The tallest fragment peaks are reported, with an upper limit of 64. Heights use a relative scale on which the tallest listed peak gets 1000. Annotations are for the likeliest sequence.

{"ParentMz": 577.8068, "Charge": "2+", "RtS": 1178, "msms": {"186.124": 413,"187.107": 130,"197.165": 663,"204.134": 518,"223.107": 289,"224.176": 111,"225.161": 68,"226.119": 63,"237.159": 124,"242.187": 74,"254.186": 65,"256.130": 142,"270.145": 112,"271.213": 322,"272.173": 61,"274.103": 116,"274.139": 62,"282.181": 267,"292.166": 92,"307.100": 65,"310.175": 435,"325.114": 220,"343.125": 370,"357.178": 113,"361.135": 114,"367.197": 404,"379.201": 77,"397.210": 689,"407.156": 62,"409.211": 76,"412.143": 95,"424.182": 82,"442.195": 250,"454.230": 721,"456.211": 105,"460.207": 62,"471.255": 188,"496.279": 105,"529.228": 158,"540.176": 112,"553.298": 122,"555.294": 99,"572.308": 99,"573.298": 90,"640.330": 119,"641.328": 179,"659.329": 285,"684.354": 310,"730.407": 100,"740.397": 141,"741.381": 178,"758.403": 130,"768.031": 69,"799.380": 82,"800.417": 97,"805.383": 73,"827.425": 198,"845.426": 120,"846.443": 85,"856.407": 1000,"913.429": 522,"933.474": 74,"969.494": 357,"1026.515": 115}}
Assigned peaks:
  310.18 y(2)
  397.21 y(3)
  496.28 y(4)
  684.35 y(6)
  799.38 y(7)
  856.41 y(8)
  969.49 y(9)
  471.26 b(4)
  572.31 b(5)
  659.33 b(6)
  758.40 b(7)
  845.43 b(8)
  292.17 y(2)-18
  379.20 y(3)-18
  282.18 b(2)-17
  454.23 b(4)-17
  641.33 b(6)-18
  740.40 b(7)-18
  741.38 b(7)-17
  827.43 b(8)-18
  271.21 a(2)
  730.41 a(7)
  187.11 SV internal
  256.13 SVS-18 internal
  274.10 GDT internal
  274.14 SVS internal
  361.14 GDTS internal
Ranking:
1. K[+57.0215]IGDTSVSYK	low
2. [+57.0215]-KIGDTSVSYK	very low
The peaks do not settle the modification site.

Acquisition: The peptides come from proteins digested with trypsin. Spectra from Q Exactive, fragmentation method HCD.